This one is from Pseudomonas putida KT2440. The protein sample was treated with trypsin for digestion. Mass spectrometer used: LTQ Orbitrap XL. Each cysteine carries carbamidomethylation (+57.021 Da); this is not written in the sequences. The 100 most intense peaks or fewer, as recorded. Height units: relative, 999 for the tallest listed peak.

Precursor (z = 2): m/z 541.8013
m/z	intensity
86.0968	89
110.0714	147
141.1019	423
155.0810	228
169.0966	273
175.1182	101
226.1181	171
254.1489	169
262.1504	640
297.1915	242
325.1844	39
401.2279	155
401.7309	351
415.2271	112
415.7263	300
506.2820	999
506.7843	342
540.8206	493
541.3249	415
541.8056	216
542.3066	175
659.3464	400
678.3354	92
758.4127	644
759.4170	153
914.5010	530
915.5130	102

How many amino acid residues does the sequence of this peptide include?
Number of residues: 10.

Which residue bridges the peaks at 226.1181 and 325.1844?
The spacing of 99.0663 matches valine (V), whose residue mass is 99.0684.

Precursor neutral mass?
The value is 1081.588 Da, the product of (m/z − 1.00728) and 2.

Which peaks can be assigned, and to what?
y1 +R at 175.1182; y5 at 659.3464; y6 +V at 758.4127; y8 +GV at 914.5010; y9 2+ +P at 506.2820; b2 +AP at 169.0966; b3 +G at 226.1181; b4 +V at 325.1844; a2 at 141.1019; a4 at 297.1915; internal PG at 155.0810; internal PGV at 254.1489; imm. L/I at 86.0968; y9 2+ isotope at 506.7843; y6 isotope at 759.4170

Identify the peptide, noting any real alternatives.
APGVVNEQLR
ID confidence: secure, 99%
Next best: none

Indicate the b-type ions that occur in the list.
b2, b3 and b4.